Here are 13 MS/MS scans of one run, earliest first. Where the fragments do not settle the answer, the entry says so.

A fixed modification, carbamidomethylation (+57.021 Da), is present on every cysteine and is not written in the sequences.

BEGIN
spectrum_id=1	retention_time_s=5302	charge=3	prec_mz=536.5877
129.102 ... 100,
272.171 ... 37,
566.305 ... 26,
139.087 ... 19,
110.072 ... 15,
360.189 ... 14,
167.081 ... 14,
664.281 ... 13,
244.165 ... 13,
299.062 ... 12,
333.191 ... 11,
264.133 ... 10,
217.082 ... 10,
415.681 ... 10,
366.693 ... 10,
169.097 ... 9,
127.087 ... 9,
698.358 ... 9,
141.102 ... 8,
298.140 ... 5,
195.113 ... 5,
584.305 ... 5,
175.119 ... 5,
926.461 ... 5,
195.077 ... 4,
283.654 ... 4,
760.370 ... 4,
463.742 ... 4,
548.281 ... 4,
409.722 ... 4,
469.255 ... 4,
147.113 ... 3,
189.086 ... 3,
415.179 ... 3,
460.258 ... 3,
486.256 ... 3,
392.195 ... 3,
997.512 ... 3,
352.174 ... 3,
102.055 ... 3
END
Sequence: no peptide assigned
Observed mass: 1606.741 Da

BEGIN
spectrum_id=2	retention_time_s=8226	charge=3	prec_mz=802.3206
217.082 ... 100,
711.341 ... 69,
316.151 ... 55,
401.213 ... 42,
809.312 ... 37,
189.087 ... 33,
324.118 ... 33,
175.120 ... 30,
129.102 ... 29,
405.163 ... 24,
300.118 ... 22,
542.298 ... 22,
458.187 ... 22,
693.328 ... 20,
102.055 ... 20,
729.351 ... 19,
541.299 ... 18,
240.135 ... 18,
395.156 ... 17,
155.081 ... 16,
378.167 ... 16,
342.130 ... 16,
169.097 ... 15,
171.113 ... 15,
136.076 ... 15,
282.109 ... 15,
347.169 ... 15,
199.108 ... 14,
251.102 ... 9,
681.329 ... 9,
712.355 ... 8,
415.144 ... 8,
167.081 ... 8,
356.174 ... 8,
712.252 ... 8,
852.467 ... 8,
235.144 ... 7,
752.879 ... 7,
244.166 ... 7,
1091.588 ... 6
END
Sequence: SEVYDPSDPTGSDSSAPGSS(ph)PER via the M+1 peak, moderate or SEVYDPSDPTGSDSSAPGS(ph)SPER via the M+1 peak, very weak
The site of the modification is ambiguous.
Observed mass: 2403.940 Da (M+1 peak)
Annotation, taking the likeliest candidate: 102.055 is E immonium | 136.076 is Y immonium | 155.081 is internal-PG | 169.097 is internal-AP | 171.113 is internal-PT-CO | 175.120 is y1+ | 189.087 is a2+ | 199.108 is internal-PT | 217.082 is b2+ | 282.109 is internal-DPS-H2O | 300.118 is internal-DPS | 316.151 is b3+ | 356.174 is y7-H3PO4++ | 378.167 is internal-VYD | 401.213 is y3+ | 405.163 is y7++ | 415.144 is internal-DPSD | 458.187 is internal-PTGSD | 711.341 is y7-H3PO4+ | 712.252 is y6+ | 809.312 is y7+

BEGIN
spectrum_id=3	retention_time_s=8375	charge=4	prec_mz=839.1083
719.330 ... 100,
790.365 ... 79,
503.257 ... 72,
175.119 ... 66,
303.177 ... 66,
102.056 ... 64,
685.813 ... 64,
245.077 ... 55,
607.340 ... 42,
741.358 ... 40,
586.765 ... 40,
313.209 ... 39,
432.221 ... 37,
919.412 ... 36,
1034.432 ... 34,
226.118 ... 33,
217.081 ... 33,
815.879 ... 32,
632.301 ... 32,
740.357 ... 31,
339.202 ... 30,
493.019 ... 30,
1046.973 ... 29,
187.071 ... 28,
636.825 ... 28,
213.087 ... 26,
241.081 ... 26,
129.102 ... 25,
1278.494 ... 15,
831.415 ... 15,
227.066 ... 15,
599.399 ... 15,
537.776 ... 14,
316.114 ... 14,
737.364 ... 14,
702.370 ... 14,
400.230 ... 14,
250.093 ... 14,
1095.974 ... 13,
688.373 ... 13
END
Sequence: RRPGAS(ph)PTGETPTIEEGEEDEDEASEAEGAR via the M+1 peak, moderate or RRPGASPTGET(ph)PTIEEGEEDEDEASEAEGAR via the M+1 peak, very weak
The site of the modification is ambiguous.
Observed mass: 3352.404 Da (M+1 peak)
Annotation, taking the likeliest candidate: 102.056 is E immonium | 175.119 is y1+ | 187.071 is internal-GE | 217.081 is internal-SE | 226.118 is internal-PGA | 227.066 is internal-ED-H2O | 245.077 is internal-ED | 303.177 is y3+ | 313.209 is b2+ | 316.114 is internal-EEG | 432.221 is y4+ | 503.257 is y5+ | 586.765 is b11-H2O++ | 607.340 is b6-H3PO4+ | 632.301 is y6+ | 685.813 is b13-H2O++ | 702.370 is b14-H3PO4++ | 719.330 is y7+ | 790.365 is y8+ | 815.879 is b15++ | 831.415 is b16-H3PO4++ | 919.412 is y9+ | 1034.432 is y10+ | 1278.494 is y12+

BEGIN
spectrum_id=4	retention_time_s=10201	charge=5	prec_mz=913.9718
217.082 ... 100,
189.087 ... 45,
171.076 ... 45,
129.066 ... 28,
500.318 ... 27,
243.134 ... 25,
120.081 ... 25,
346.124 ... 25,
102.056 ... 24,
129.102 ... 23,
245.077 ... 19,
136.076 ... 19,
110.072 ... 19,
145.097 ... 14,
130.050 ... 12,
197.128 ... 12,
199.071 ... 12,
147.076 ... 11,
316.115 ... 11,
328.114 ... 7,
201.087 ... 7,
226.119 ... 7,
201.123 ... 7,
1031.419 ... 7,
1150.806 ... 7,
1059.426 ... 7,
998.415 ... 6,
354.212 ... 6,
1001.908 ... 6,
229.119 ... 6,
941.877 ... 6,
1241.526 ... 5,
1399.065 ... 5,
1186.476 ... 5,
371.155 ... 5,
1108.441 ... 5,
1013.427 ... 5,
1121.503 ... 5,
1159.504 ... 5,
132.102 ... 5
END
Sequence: TDEADAEERGPEENYSRPEAPNEFYDGDHDNDKES(ph)DVEI via the M+2 peak, very weak or TDEADAEERGPEENYS(ph)RPEAPNEFYDGDHDNDKESDVEI via the M+2 peak, very weak
The site of the modification is ambiguous.
Observed mass: 4564.823 Da (M+2 peak)
Annotation, taking the likeliest candidate: 102.056 is E immonium | 110.072 is H immonium | 120.081 is F immonium | 132.102 is y1+ | 136.076 is Y immonium | 189.087 is a2+ | 199.071 is b2-H2O+ | 201.087 is internal-EA | 201.123 is internal-VE-CO | 217.082 is b2+ | 229.119 is internal-VE | 243.134 is y2-H2O+ | 245.077 is internal-DE | 316.115 is internal-DEA | 328.114 is b3-H2O+ | 346.124 is b3+

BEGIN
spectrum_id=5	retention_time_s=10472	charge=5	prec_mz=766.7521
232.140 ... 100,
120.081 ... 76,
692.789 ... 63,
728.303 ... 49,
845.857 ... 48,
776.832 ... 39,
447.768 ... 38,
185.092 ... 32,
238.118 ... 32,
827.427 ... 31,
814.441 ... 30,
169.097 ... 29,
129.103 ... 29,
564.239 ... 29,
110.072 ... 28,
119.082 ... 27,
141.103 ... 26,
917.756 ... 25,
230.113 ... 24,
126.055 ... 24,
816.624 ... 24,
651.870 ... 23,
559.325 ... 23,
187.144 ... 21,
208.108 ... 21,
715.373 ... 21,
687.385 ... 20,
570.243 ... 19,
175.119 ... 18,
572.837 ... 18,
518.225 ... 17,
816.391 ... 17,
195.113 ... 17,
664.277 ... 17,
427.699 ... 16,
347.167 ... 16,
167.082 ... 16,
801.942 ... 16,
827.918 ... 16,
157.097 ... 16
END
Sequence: SPAPPPPAVFPAARPEPGDGLSS(ph)PAGGSYETGDRDDGR via the M+2 peak, moderate or SPAPPPPAVFPAARPEPGDGLS(ph)SPAGGSYETGDRDDGR via the M+2 peak, very weak
The site of the modification is ambiguous.
Observed mass: 3828.724 Da (M+2 peak)
Annotation, taking the likeliest candidate: 120.081 is F immonium | 141.103 is internal-PA-CO | 157.097 is a2+ | 167.082 is b2-H2O+ | 169.097 is internal-PA | 175.119 is y1+ | 185.092 is b2+ | 195.113 is internal-PP | 232.140 is y2+ | 238.118 is b3-H2O+ | 347.167 is y3+ | 518.225 is y15+++ | 559.325 is internal-PPPPAV | 664.277 is y12++ | 687.385 is a8+ | 692.789 is y13++ | 715.373 is b8+ | 728.303 is y14++ | 776.832 is y15++ | 814.441 is b9+

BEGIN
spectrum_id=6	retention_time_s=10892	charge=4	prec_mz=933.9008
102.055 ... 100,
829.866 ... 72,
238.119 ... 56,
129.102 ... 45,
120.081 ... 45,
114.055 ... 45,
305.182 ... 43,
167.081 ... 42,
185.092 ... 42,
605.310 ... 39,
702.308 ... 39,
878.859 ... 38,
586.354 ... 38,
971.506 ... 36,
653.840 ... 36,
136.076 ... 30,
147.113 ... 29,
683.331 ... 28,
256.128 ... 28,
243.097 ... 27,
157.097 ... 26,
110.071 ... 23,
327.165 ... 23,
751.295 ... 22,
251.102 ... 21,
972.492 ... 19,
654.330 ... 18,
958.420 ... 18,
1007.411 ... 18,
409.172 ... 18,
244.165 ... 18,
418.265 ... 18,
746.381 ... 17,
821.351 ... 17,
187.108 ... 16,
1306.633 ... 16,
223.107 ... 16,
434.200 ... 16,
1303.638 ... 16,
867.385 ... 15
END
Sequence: AEPSAATQSHS(ph)ISSSSFGAEPSAPGGGGS(ph)PGACPALGTK via the M+2 peak, very weak or AEPSAATQS(ph)HSISSSSFGAEPSAPGGGGS(ph)PGACPALGTK via the M+2 peak, very weak or AEPSAATQSHSIS(ph)SSSFGAEPSAPGGGGS(ph)PGACPALGTK via the M+2 peak, very weak or AEPSAAT(ph)QSHSISSSSFGAEPSAPGGGGS(ph)PGACPALGTK via the M+2 peak, very weak
The site of the modification is ambiguous.
Observed mass: 3731.574 Da (M+2 peak)
Annotation, taking the likeliest candidate: 102.055 is E immonium | 110.071 is H immonium | 120.081 is F immonium | 129.102 is y1-H2O+ | 147.113 is y1+ | 238.119 is internal-PSA-H2O | 256.128 is internal-PSA | 305.182 is y3+ | 327.165 is internal-PSAA | 409.172 is internal-SSSF | 418.265 is y4+ | 586.354 is y6+ | 683.331 is y16-H3PO4++ | 746.381 is y7+ | 971.506 is y10+

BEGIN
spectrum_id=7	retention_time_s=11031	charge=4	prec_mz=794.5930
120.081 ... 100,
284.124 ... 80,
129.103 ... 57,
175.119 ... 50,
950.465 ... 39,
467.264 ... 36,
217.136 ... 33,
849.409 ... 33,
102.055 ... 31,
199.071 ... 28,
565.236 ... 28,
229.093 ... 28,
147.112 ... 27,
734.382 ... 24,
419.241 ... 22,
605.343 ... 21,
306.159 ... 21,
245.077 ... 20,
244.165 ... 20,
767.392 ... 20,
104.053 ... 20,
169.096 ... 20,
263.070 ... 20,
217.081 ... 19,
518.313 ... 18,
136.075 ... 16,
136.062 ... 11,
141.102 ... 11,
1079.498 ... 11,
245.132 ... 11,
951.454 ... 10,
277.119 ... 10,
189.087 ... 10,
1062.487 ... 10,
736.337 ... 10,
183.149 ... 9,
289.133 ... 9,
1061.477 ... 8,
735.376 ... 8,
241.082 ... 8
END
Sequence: KSSSGSSDSKESMS(ph)TVPADFETDESVLMR via the M+1 peak, very weak or KSS(ph)SGSSDSKESMSTVPADFETDESVLMR via the M+1 peak, very weak or KSSSGSSDSKESMST(ph)VPADFETDESVLMR via the M+1 peak, very weak or KSSS(ph)GSSDSKESMSTVPADFETDESVLMR via the M+1 peak, very weak
The site of the modification is ambiguous.
Observed mass: 3174.343 Da (M+1 peak)
Annotation, taking the likeliest candidate: 102.055 is E immonium | 104.053 is M immonium | 120.081 is F immonium | 141.102 is internal-PA-CO | 169.096 is internal-PA | 175.119 is y1+ | 189.087 is internal-ES-CO | 199.071 is internal-ES-H2O | 217.081 is internal-ES | 217.136 is internal-LM-CO | 245.077 is internal-DE | 245.132 is internal-LM | 277.119 is internal-FE | 284.124 is internal-PAD | 289.133 is y2-NH3+ | 306.159 is y2+ | 419.241 is y3+ | 518.313 is y4+ | 605.343 is y5+ | 734.382 is y6+ | 849.409 is y7+ | 950.465 is y8+ | 951.454 is b10+ | 1061.477 is y9-H2O+ | 1062.487 is b11-H2O+ | 1079.498 is y9+

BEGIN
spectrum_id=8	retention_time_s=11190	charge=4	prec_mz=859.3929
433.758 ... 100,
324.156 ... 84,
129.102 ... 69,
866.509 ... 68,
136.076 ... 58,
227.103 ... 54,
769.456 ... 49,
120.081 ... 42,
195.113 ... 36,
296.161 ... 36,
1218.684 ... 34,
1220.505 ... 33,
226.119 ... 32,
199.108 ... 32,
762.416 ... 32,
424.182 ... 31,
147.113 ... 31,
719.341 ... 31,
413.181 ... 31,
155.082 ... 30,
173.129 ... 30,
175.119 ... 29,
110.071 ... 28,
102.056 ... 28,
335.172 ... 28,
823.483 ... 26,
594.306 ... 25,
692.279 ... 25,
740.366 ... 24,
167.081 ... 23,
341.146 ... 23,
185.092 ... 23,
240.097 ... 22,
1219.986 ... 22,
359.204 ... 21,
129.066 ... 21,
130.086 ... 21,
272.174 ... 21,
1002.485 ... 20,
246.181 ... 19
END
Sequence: TSSDSALHTSVM(ox)N(deam)PS(ph)PQDTYPGPTPPSILPSR, very weak or TSSDSALHTSVM(ox)NPS(ph)PQDTYPGPTPPSILPSR via the M+1 peak, very weak or TS(ph)SDSALHTSVM(ox)NPSPQDTYPGPTPPSILPSR via the M+1 peak, very weak or TSS(ph)DSALHTSVM(ox)NPSPQDTYPGPTPPSILPSR via the M+1 peak, very weak
Observed mass: 3433.542 Da
Annotation, taking the likeliest candidate: 110.071 is H immonium | 136.076 is Y immonium | 175.119 is y1+ | 296.161 is internal-PTP | 341.146 is internal-PQD | 359.204 is y3+ | 433.758 is y8++ | 769.456 is y7+ | 866.509 is y8+ | 1218.684 is y12+

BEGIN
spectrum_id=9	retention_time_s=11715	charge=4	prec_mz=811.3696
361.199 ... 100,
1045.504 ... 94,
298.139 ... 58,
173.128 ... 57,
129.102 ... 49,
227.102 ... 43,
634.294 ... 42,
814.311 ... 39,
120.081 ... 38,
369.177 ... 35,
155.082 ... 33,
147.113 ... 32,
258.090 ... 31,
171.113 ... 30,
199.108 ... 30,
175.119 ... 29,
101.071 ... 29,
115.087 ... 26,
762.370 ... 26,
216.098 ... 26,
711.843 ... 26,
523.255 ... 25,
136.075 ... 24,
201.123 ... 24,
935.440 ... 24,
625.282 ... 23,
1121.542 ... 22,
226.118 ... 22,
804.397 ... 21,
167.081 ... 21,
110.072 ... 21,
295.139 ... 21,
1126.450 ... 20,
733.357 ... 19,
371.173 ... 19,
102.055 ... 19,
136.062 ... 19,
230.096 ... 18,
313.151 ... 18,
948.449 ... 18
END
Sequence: TPQPGS(ph)PSPNTPCLPEAAVSQPGSAVASDWR via the M+1 peak, very weak or TPQPGSPS(ph)PNTPCLPEAAVSQPGSAVASDWR via the M+1 peak, very weak or TPQPGS(ph)PSPN(deam)TPCLPEAAVSQPGSAVASDWR, very weak or TPQPGSPSPNT(ph)PCLPEAAVSQPGSAVASDWR via the M+1 peak, very weak
Observed mass: 3241.449 Da (M+1 peak)
Annotation, taking the likeliest candidate: 101.071 is Q immonium | 102.055 is E immonium | 171.113 is a2+ | 175.119 is y1+ | 199.108 is b2+ | 216.098 is internal-GSA | 295.139 is internal-PNT-H2O | 298.139 is internal-PEA | 313.151 is internal-PNT | 361.199 is y2+ | 369.177 is internal-PEAA | 371.173 is internal-PCL | 523.255 is y10++ | 634.294 is y5+ | 733.357 is y6+ | 804.397 is y7+ | 814.311 is b8-H2O+ | 948.449 is y9+ | 1045.504 is y10+ | 1126.450 is b11-H2O+

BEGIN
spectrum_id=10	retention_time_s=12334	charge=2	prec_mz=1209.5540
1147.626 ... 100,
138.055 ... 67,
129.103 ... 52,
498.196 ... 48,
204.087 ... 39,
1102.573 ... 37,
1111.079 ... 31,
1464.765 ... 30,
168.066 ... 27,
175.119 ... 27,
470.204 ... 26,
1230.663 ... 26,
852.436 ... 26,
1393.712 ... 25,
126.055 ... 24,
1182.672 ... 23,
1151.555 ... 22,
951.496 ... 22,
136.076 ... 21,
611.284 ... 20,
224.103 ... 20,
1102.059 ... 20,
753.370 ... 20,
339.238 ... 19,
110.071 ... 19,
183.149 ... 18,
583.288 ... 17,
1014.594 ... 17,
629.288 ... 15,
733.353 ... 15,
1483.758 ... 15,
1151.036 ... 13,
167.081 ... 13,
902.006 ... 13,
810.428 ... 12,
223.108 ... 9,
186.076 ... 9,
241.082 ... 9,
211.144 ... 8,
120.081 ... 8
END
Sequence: EYGS(ph)PLKAYT(ph)PVVVTQWYR via the M+1 peak, moderate
Observed mass: 2417.093 Da (M+1 peak)
Annotation: 136.076 is Y immonium | 175.119 is y1+ | 339.238 is internal-PLK | 629.288 is b6-H3PO4+ | 753.370 is y5+ | 852.436 is y6+ | 902.006 is y15-H3PO4++ | 951.496 is y7+ | 1147.626 is y9+ | 1230.663 is y10-H3PO4+ | 1464.765 is y12-H3PO4+

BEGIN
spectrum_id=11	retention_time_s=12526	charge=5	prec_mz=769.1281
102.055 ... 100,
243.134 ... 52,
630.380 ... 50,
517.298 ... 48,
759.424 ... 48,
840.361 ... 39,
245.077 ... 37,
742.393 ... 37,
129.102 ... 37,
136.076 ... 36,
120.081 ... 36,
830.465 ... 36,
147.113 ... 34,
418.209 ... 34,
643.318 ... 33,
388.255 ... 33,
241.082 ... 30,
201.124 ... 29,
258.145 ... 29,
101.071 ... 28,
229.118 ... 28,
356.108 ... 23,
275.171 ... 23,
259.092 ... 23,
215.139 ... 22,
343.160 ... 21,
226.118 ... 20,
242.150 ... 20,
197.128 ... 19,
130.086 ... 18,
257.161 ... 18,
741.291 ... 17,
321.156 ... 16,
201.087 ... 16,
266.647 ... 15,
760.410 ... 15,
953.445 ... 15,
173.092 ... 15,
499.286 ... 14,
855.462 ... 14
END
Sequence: VENMDIS(ph)DEEEGGAPPPGS(ph)PQVLEEDEAELELQK via the M+1 peak, strong
Calculated monoisotopic mass: 3839.5897 Da
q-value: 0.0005
Observed mass: 3840.604 Da (M+1 peak)
Annotation: 101.071 is Q immonium | 102.055 is E immonium | 129.102 is y1-H2O+ | 130.086 is y1-NH3+ | 147.113 is y1+ | 201.124 is a2+ | 226.118 is internal-GAP | 229.118 is b2+ | 257.161 is y2-H2O+ | 258.145 is y2-NH3+ | 275.171 is y2+ | 343.160 is b3+ | 388.255 is y3+ | 499.286 is y4-H2O+ | 517.298 is y4+ | 630.380 is y5+ | 742.393 is y6-NH3+ | 759.424 is y6+ | 830.465 is y7+

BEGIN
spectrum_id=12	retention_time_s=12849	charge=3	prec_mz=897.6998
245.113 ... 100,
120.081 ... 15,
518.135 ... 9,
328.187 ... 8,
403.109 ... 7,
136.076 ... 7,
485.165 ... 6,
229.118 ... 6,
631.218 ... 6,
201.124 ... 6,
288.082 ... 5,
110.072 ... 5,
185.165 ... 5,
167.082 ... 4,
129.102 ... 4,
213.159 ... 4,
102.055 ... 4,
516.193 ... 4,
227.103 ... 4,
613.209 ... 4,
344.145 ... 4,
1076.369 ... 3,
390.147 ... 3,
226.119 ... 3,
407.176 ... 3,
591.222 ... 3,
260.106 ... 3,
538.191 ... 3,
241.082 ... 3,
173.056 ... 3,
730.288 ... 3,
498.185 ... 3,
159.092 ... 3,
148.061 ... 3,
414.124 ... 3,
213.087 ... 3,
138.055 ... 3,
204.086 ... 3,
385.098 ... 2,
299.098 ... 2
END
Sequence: QMFS(ph)DAGSGDDALDGDDDLVIDIPE via the M+1 peak, very weak or QMFSDAGS(ph)GDDALDGDDDLVIDIPE via the M+1 peak, very weak
The site of the modification is ambiguous.
Observed mass: 2690.078 Da (M+1 peak)
Annotation, taking the likeliest candidate: 102.055 is E immonium | 120.081 is F immonium | 148.061 is y1+ | 173.056 is internal-GD | 185.165 is internal-LV-CO | 201.124 is internal-LD-CO | 213.159 is internal-LV | 227.103 is y2-H2O+ | 229.118 is internal-LD | 245.113 is y2+ | 260.106 is b2+ | 288.082 is internal-GDD | 328.187 is internal-DLV | 344.145 is internal-DDL | 390.147 is b3-NH3+ | 403.109 is internal-DGDD | 407.176 is b3+ | 591.222 is b5-H3PO4+

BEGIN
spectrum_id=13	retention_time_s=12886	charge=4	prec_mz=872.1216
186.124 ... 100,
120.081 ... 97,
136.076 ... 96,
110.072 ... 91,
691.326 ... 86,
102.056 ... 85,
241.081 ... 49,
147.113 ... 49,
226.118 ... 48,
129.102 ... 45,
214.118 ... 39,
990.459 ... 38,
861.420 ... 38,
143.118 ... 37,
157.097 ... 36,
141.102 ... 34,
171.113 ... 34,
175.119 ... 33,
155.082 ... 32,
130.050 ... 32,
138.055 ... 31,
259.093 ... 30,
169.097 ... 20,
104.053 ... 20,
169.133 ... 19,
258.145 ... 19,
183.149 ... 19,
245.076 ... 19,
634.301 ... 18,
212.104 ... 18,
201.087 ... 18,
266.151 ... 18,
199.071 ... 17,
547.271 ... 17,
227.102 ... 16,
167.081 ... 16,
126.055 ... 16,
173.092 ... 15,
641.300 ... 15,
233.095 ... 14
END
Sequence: NVLS(ph)S(ph)LAVYAEDSEPESDGEAGIEAVGSAAEEK via the M+2 peak, very weak or NVLSS(ph)LAVYAEDS(ph)EPESDGEAGIEAVGSAAEEK via the M+2 peak, very weak or NVLS(ph)SLAVYAEDS(ph)EPESDGEAGIEAVGSAAEEK via the M+2 peak, very weak or NVLS(ph)SLAVY(ph)AEDSEPESDGEAGIEAVGSAAEEK via the M+2 peak, very weak
The site of the modification is ambiguous.
Observed mass: 3484.457 Da (M+2 peak)
Annotation, taking the likeliest candidate: 102.056 is E immonium | 129.102 is y1-H2O+ | 136.076 is Y immonium | 147.113 is y1+ | 186.124 is a2+ | 214.118 is b2+ | 258.145 is y2-H2O+ | 547.271 is y5+ | 634.301 is y6+ | 691.326 is y7+ | 861.420 is y9+ | 990.459 is y10+

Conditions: Sampled organism(s): Homo sapiens. Enzymatic digestion was performed using trypsin. The measurements used Q Exactive Plus as the mass spectrometer and HCD for fragmentation.